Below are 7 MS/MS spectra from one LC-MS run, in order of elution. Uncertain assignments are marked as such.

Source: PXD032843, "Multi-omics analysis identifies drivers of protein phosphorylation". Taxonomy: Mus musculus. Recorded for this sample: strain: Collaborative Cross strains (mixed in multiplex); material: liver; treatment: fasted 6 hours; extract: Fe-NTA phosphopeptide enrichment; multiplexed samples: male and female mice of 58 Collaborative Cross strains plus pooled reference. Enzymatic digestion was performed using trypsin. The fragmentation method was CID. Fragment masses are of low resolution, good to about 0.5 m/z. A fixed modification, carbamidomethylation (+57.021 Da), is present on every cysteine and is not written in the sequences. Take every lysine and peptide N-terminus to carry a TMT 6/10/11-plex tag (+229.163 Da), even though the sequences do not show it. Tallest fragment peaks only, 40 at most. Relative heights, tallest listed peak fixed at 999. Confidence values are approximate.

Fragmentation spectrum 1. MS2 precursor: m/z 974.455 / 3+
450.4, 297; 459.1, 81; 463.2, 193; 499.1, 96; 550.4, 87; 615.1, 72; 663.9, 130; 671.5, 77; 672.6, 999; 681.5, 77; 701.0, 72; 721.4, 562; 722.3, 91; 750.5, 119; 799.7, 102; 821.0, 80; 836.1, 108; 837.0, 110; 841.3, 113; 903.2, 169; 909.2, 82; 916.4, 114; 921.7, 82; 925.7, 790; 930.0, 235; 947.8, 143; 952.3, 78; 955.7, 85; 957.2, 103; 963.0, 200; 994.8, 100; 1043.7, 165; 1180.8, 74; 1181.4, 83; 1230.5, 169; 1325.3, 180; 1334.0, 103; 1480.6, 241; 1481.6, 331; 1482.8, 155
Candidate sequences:
* QKS(+79.97)DAEEDGVTGSQDEEDSK: 90%
Modified residues: phosphorylation on S3
Assigned peaks: 672.6 is b8-H3PO4(2+); 721.4 is b8(2+); 1481.6 is b9-NH3; 450.4 is b4-H3PO4(2+); 1480.6 is y12; 963.0 is y16(2+); 463.2 is y2; 1230.5 is b18(2+); 1043.7 is b15(2+); 1482.8 is b9-NH3 iso1; 663.9 is b7(2+); 750.5 is b10-H3PO4(2+); 841.3 is b11-NH3(2+) or b11-H2O(2+); 836.1 is y5; 799.7 is b10(2+); 994.8 is b15-H3PO4(2+); 499.1 is b4(2+); 550.4 is b6-H3PO4(2+); 1181.4 is b18-H3PO4(2+); 921.7 is b13(2+); 701.0 is b9-H3PO4(2+); 615.1 is b7-H3PO4(2+)

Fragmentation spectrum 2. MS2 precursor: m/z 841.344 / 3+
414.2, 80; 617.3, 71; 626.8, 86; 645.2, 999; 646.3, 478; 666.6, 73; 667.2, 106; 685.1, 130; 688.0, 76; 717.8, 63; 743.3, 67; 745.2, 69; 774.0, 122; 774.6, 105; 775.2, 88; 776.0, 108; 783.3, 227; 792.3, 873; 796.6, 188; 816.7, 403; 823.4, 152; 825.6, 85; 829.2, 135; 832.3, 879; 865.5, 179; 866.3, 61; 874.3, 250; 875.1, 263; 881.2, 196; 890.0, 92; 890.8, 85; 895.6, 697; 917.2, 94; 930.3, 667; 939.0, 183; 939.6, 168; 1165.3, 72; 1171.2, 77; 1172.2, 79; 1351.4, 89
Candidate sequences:
* AISEDSGCDS(+79.97)VTDTEPEDER with an M+1 precursor: 50%
* AISEDSGCDSVT(+79.97)DTEPEDER with an M+1 precursor: 15%
* AISEDS(+79.97)GCDSVTDTEPEDER with an M+1 precursor: 15%
* AIS(+79.97)EDSGCDSVTDTEPEDER with an M+1 precursor: 5%
Assigned peaks (best match): 645.2 is y5; 832.3 is b6; 646.3 is y5 iso1; 816.7 is y13(2+); 875.1 is y7; 874.3 is b14(2+); 939.0 is b15(2+); 865.5 is b14-H2O(2+); 774.0 is y6; 667.2 is b11-H3PO4(2+); 774.6 is b13-H3PO4(2+); 890.0 is b15-H3PO4(2+); 825.6 is b14-H3PO4(2+); 414.2 is b2; 688.0 is y12-H3PO4(2+); 617.3 is b10-H3PO4(2+); 745.2 is b5; 717.8 is b12-H3PO4(2+)

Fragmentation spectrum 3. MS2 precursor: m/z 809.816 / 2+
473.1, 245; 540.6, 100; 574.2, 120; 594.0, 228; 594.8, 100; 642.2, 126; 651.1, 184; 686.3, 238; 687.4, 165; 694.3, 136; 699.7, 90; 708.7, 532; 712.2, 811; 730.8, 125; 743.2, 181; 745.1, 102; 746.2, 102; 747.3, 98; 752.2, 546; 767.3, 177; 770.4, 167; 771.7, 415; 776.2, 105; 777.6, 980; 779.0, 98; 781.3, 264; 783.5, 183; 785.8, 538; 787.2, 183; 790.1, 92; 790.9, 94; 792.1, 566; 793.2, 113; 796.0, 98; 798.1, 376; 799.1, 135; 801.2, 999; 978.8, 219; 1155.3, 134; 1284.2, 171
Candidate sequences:
* IEDVGS(+79.97)DEEDDS: 70%
Assigned peaks: 708.7 is y6; 686.3 is b4; 594.0 is y5; 743.2 is b5; 594.8 is y5 iso1

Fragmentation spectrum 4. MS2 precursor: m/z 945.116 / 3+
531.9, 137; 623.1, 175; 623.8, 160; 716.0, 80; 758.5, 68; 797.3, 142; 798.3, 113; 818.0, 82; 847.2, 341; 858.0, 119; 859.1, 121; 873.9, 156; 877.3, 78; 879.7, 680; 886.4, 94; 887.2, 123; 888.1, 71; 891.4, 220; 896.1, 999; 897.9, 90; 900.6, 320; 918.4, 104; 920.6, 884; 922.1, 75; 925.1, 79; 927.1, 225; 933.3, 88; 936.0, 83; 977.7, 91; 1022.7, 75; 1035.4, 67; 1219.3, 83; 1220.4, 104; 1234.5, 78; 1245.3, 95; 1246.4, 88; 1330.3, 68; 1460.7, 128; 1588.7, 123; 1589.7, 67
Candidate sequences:
* QETQSPTMSPLASPPSS(+79.97)PPHYQR with an M+1 precursor: 65%
* QETQSPTMSPLASPPS(+79.97)SPPHYQR with an M+1 precursor: 5%
Assigned peaks (best match): 900.6 is b6; 891.4 is b15(2+); 623.1 is y10(2+); 797.3 is y6; 1245.3 is y10; 1246.4 is y10 iso1; 1219.3 is b9; 1234.5 is y11-H3PO4; 758.5 is y14-H3PO4(2+)

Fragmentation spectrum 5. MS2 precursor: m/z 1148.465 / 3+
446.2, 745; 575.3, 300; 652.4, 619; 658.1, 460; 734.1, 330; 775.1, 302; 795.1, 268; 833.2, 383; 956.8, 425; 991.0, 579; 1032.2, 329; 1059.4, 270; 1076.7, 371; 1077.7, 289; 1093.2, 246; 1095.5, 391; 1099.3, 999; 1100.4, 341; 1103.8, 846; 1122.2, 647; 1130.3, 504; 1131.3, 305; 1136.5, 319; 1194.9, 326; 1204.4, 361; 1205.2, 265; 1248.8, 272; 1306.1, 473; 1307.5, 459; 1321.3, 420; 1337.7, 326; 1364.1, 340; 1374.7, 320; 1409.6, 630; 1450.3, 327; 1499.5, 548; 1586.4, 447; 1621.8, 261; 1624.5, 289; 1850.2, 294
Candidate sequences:
* TDPDHYETDYTTGGES(+79.97)CEELEEDWVR with an M+1 precursor: 75%
* TDPDHYETDYT(+79.97)TGGESCEELEEDWVR with an M+1 precursor: 15%
* TDPDHYETDYTT(+79.97)GGESCEELEEDWVR with an M+1 precursor: 5%
Assigned peaks (best match): 446.2 is b2; 652.4 is b9(2+); 991.0 is b16-H3PO4(2+); 1499.5 is y24(2+); 658.1 is b4; 956.8 is b15(2+); 1321.3 is b21-H3PO4(2+); 833.2 is y6; 1204.4 is y9; 1364.1 is y10; 734.1 is b10(2+); 1450.3 is y23(2+); 575.3 is y4; 1248.8 is b19(2+); 1059.4 is a7; 795.1 is b5

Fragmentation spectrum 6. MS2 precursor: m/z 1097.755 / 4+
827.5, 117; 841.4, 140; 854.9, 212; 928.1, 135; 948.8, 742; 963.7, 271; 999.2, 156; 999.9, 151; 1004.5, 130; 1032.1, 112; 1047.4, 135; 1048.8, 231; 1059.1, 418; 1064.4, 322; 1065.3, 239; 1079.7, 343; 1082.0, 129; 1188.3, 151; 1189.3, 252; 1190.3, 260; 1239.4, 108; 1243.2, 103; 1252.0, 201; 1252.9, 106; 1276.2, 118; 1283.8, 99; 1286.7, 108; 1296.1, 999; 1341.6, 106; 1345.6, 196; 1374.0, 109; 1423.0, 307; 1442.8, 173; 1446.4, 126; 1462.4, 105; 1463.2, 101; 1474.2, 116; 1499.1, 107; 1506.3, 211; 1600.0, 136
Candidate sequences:
* SQEDEEEISTS(+79.97)PGVSEFVSDAFDTCSLNQEDLRK with an M+1 precursor: 35%
* SQEDEEEISTSPGVS(+79.97)EFVSDAFDTCSLNQEDLRK with an M+1 precursor: 25%
* SQEDEEEISTS(+79.97)PGVSEFVSDAFDTCSLN(+0.98)QEDLRK: 5%
* SQEDEEEIST(+79.97)SPGVSEFVSDAFDTCSLNQEDLRK with an M+1 precursor: 5%
Assigned peaks (best match): 1296.1 is y20(2+); 948.8 is y23(3+); 1064.4 is y16(2+); 963.7 is y14(2+); 1189.3 is b8; 1252.0 is y19(2+); 1345.6 is y21(2+); 1600.0 is y26(2+); 928.1 is y13(2+); 1004.5 is y24(3+); 1032.1 is b17-H3PO4(2+) or y25-H2O(3+); 1374.0 is y22(2+)

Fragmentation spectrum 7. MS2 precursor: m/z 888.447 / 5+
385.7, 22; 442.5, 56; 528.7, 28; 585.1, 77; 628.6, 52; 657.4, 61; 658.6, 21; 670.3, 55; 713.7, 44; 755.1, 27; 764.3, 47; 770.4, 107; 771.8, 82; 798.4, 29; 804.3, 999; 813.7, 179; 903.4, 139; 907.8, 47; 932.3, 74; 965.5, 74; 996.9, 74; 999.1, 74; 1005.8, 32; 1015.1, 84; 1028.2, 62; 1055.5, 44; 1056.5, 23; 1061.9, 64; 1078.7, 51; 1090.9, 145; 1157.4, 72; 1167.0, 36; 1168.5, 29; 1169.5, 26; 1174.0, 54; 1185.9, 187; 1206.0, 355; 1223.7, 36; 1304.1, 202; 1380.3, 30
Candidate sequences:
* EALNIIGDISTSTVSTPVPPPVDDTWLQNTSGHS(+79.97)PTPQR with an M+1 precursor: 50%
* EALNIIGDISTSTVSTPVPPPVDDTWLQNTSGHSPT(+79.97)PQR with an M+1 precursor: 20%
* EALNIIGDISTSTVSTPVPPPVDDTWLQNTS(+79.97)GHSPTPQR with an M+1 precursor: 5%
Assigned peaks (best match): 804.3 is y21(3+) or y7-H3PO4; 1206.0 is y21(2+); 1185.9 is y33(3+); 1090.9 is y30(3+); 903.4 is y24(3+); 770.4 is b5; 771.8 is y20(3+); 1157.4 is y20(2+); 657.4 is b4; 1055.5 is b8; 1056.5 is b8 iso1